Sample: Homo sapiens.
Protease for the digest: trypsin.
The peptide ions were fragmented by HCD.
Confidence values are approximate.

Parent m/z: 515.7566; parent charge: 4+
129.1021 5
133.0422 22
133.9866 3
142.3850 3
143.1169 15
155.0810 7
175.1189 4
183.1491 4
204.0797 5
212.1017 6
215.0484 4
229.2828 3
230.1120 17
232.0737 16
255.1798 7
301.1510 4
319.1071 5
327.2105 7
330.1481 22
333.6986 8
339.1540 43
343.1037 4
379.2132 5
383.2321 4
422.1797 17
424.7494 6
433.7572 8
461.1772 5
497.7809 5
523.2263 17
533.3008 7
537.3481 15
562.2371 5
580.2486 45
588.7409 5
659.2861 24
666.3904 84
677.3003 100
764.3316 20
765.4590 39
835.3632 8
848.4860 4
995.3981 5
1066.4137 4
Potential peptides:
1. AVRPIEVTQAC[Carbamidomethyl]ASPGTSC[Carbamidomethyl]R, probability 99%
Molecular formula: C83H142N28O29S2; Theoretical neutral mass: 2058.9939 Da; Precursor error: +1.6 ppm; Species: Homo sapiens
What each peak is: 677.3003: y6; 666.3904: b6; 580.2486: y5; 339.1540: y6^2+; 765.4590: b7; 659.2861: y6-H2O; 133.0422: imm(C(cam)); 330.1481: y6-H2O^2+; 764.3316: y7; 422.1797: y3; 523.2263: y4; 230.1120: internal TQ; 232.0737: internal AC[Carbamidomethyl]; 143.1169: a2; 537.3481: b5; 333.6986: b6^2+; 835.3632: y8; 433.7572: b8^2+; 327.2105: b3; 155.0810: internal PG; 533.3008: b10^2+; 212.1017: internal TQ-H2O; 424.7494: b8-H2O^2+; 319.1071: internal C[Carbamidomethyl]AS; 461.1772: internal TQAC[Carbamidomethyl]; 562.2371: y5-H2O; 588.7409: y11-H2O^2+; 995.3981: y9; 204.0797: internal AC[Carbamidomethyl]-CO; 497.7809: b9^2+; 301.1510: internal TQA; 383.2321: b7^2+; 175.1189: y1